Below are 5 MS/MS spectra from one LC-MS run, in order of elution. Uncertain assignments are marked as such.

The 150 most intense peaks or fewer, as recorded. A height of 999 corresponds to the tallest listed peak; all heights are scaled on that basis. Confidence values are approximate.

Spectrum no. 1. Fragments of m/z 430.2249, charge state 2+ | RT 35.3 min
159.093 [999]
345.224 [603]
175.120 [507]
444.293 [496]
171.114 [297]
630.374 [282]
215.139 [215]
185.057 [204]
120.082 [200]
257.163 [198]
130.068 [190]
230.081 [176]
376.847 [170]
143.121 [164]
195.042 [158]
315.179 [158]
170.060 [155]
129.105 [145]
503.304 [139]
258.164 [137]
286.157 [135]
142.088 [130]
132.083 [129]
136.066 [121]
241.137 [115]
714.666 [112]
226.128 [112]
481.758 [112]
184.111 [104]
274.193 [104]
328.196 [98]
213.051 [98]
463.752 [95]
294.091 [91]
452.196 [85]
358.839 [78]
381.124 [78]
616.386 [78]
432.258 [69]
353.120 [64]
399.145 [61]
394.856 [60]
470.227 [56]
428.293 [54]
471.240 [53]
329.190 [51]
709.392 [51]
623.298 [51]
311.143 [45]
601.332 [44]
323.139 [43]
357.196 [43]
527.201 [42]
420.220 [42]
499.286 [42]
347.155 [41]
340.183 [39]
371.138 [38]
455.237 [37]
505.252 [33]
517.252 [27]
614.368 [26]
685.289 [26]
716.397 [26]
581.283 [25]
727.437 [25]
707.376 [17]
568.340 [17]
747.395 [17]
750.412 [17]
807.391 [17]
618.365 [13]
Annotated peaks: 159.093 is imm. W, 171.114 is internal VA, 175.120 is y1, 213.051 is b2-NH3, 230.081 is b2, 257.163 is y2-NH3, 274.193 is y2, 286.157 is internal WV, 328.196 is y3-NH3, 345.224 is y3, 357.196 is internal WVA, 444.293 is y4, 471.240 is internal NWVA, 630.374 is y5
Assignment: DNWVAVR
Assignment confidence: probable
Close rivals: none found
Explained intensity: 47%

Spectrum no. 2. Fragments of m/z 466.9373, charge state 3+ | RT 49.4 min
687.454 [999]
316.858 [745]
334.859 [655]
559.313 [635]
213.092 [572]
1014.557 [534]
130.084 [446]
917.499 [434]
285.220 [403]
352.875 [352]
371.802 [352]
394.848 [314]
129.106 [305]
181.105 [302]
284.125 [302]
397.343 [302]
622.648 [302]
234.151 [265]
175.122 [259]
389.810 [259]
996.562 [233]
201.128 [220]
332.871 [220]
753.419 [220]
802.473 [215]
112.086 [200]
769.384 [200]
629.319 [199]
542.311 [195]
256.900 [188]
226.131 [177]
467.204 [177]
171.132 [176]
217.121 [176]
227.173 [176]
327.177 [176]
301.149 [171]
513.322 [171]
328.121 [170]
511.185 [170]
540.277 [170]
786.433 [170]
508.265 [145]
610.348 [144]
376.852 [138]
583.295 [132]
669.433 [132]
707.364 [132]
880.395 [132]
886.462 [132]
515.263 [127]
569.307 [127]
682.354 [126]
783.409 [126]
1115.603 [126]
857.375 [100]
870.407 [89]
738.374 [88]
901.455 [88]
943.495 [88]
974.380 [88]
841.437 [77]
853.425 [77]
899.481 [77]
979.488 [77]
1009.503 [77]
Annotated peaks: 112.086 is imm. R-NH3, 130.084 is y1-NH3, 217.121 is y2-NH3, 669.433 is y6-H2O, 682.354 is internal PDDVRV, 687.454 is y6, 802.473 is y7, 899.481 is y8-H2O, 917.499 is y8, 996.562 is y9-H2O, 1014.557 is y9, 1115.603 is y10
Assignment: LGLTPDDVRVVSK
Assignment confidence: probable
Close rivals: none found
Explained intensity: 24%

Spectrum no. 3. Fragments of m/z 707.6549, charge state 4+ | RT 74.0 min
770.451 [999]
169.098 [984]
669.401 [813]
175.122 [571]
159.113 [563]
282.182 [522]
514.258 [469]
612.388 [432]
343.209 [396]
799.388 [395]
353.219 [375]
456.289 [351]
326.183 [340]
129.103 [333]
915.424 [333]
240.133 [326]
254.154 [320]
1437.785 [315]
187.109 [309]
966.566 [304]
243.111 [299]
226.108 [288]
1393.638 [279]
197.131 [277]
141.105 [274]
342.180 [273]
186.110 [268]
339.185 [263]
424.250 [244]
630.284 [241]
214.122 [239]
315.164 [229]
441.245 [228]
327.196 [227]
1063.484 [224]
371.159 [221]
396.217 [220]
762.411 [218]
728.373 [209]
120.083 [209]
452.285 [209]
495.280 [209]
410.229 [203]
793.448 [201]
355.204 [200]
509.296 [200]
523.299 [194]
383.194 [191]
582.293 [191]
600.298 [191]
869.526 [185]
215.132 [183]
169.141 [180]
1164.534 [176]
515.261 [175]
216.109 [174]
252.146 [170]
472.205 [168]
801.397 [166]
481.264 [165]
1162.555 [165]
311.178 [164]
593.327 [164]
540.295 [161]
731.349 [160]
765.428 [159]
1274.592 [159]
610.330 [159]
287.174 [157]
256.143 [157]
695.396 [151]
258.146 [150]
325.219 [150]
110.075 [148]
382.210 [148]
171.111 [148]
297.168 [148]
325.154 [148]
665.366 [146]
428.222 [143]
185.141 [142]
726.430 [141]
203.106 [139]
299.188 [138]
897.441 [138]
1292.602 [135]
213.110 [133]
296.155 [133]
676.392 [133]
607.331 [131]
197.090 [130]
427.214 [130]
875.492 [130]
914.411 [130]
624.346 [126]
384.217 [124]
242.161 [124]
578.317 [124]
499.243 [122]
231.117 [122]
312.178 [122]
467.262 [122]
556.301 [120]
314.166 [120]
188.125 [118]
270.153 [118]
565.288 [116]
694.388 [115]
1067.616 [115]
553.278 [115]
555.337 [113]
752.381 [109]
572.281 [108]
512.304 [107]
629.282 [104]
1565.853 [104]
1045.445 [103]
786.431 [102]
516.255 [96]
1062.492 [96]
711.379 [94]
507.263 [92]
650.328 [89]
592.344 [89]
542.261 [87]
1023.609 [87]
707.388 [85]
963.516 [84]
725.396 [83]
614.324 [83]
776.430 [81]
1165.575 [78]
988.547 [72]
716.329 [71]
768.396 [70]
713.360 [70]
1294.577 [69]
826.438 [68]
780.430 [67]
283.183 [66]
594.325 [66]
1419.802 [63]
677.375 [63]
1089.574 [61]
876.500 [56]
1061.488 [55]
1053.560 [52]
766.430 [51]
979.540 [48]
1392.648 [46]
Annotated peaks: 159.113 is a2, 169.098 is b2-H2O, 175.122 is y1, 187.109 is b2, 240.133 is b3-H2O, 243.111 is internal GNA, 258.146 is b3, 282.182 is internal PAL, 283.183 is internal PAL isotope, 326.183 is y3-NH3, 343.209 is y3, 353.219 is internal APAL, 355.204 is b4, 371.159 is internal PASD, 456.289 is y4, 472.205 is internal PASDT, 592.344 is b7-H2O, 612.388 is y6, 669.401 is y7, 770.451 is y8, 869.526 is y9, 966.566 is y10, 1067.616 is y11, 1437.785 is y15, 1565.853 is y16
Assignment: SVAPALAVGNAVVIKPASDTPVTGGVIPAR
Assignment confidence: probable
Close rivals: none found
Explained intensity: 33%
Probable co-eluting peptide: VNQIGTLTETFDAVDMAHR (3+), giving 214.122 is b2, 312.178 is y2, 342.180 is b3, 514.258 is y4, 629.282 is y5, 799.388 is y7, 1061.488 is y9

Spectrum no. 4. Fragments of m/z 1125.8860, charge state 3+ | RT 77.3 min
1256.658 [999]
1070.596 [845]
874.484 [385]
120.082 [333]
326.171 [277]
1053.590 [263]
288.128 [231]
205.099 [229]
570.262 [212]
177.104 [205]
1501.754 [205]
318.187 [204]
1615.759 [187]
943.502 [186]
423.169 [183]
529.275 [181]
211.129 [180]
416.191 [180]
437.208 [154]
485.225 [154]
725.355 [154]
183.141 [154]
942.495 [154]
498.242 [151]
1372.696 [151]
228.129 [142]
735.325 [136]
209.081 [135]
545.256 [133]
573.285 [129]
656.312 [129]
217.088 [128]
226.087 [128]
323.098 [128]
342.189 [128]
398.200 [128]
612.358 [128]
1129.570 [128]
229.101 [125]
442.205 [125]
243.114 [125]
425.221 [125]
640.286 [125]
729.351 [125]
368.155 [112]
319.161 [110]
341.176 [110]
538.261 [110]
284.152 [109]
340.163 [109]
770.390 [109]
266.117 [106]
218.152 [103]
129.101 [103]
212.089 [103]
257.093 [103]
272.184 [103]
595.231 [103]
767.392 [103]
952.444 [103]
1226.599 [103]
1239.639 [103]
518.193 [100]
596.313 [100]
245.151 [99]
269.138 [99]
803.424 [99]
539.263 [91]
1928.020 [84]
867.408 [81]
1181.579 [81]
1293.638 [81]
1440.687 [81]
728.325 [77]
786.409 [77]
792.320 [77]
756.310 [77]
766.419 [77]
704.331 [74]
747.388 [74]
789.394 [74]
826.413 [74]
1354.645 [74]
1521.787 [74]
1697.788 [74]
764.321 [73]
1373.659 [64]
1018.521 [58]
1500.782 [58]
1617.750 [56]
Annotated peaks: 120.082 is imm. F, 129.101 is y1-H2O, 177.104 is a2, 205.099 is b2, 218.152 is y2, 318.187 is b3, 326.171 is internal PLD, 342.189 is internal ANR, 770.390 is b7-NH3, 786.409 is y7-NH3, 803.424 is y7, 874.484 is y8, 1053.590 is y10-NH3, 1070.596 is y10, 1239.639 is y12-NH3, 1256.658 is y12, 1354.645 is y13-NH3, 1615.759 is y15
Assignment: GFILNNQLTDFSAEPLDEDGEPVANRVESAK
Assignment confidence: probable
Close rivals: none found
Explained intensity: 36%

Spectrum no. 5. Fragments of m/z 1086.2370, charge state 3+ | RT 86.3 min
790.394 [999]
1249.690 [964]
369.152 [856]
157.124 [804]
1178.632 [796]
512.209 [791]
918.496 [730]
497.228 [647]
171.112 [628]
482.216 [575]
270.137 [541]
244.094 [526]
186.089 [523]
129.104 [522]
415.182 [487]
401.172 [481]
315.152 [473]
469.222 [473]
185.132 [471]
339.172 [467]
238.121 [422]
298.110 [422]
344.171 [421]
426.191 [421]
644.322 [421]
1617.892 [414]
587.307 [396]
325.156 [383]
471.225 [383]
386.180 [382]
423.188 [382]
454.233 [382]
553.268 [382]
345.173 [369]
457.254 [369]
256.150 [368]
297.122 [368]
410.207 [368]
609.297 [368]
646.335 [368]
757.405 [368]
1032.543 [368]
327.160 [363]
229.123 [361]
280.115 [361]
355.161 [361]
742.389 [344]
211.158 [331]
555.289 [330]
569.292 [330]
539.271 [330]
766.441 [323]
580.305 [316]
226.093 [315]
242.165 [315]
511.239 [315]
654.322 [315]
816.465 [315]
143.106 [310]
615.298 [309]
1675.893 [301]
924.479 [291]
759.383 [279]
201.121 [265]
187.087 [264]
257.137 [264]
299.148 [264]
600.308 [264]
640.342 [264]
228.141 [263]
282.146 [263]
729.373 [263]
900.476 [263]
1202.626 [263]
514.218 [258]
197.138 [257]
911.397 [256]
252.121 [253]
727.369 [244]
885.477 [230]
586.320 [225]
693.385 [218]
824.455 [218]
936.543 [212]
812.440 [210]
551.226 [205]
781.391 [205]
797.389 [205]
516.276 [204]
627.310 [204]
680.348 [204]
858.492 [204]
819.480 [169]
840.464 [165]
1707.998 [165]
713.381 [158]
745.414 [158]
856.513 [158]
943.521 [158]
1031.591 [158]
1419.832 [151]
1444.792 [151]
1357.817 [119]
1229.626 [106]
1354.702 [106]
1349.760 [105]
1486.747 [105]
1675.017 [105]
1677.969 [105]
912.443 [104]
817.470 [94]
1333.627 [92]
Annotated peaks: 129.104 is y1-H2O, 185.132 is b2, 201.121 is y2-NH3, 482.216 is b5-NH3, 516.276 is y5-NH3, 553.268 is b6-NH3, 586.320 is y6-H2O, 587.307 is y6-NH3, 609.297 is b7-H2O, 627.310 is b7, 790.394 is y8, 900.476 is y9-H2O, 912.443 is b10, 918.496 is y9, 1031.591 is y10, 1178.632 is y11, 1249.690 is y12, 1617.892 is y16
Assignment: IAANEAGVEGLDDLLTGPTAVAFIKGEAVDTAK
Assignment confidence: uncertain
Close rivals: none found

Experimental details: The sample was taken from Corynebacterium glutamicum ATCC 13032. Sample conditions: strain: ATCC 13032; genotype: wild type; material: cells; medium: glucose minimal medium; time: late exponential phase; treatment: regular iron; dose: 36 µM iron. The peptides come from proteins digested with trypsin. The mass spectrometer was TripleTOF 6600.